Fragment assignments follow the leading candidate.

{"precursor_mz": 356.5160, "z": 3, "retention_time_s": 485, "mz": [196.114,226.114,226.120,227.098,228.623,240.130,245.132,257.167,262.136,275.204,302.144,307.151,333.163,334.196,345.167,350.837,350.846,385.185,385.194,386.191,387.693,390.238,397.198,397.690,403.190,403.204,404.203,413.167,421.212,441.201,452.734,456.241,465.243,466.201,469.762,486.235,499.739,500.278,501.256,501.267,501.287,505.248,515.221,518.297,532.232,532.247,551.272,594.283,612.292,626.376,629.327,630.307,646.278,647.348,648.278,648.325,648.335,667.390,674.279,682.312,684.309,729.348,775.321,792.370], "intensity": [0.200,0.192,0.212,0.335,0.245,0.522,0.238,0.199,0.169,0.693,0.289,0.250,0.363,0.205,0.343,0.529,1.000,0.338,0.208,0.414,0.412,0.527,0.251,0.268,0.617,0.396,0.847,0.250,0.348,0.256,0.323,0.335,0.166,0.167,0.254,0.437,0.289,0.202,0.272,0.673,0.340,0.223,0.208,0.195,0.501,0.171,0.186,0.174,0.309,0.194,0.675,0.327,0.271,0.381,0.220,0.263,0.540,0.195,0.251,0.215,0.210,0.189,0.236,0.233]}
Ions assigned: 350.846: precursor-17^3, 629.327: y5-18, 501.267: y4-17, 390.238: y3, 403.204: b3-18, 647.348: y5, 421.212: b3, 630.307: y5-17, 397.198: y6-17^2, 518.297: y4, 532.247: b4-18
First choice: EKYEQDKK
Match confidence: 95%
Mods: none | Share of listed intensity explained: 24% | Cleavages seen: 3 of 7 | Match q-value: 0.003 | Organism: Candidatus Lokiarchaeum | Order not fixed by the main ion series: E1-Y3, D6-K8

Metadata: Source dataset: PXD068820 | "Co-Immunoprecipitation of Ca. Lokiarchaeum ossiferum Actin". organism=Candidatus Lokiarchaeum ossiferum. Experimental condition: material: formaldehyde-crosslinked cell lysate; treatment: anti-Lokiactin antibody pull-down; extract: immunoprecipitation, on-bead digest. Protease for the digest: trypsin. MS/MS acquired on timsTOF HT.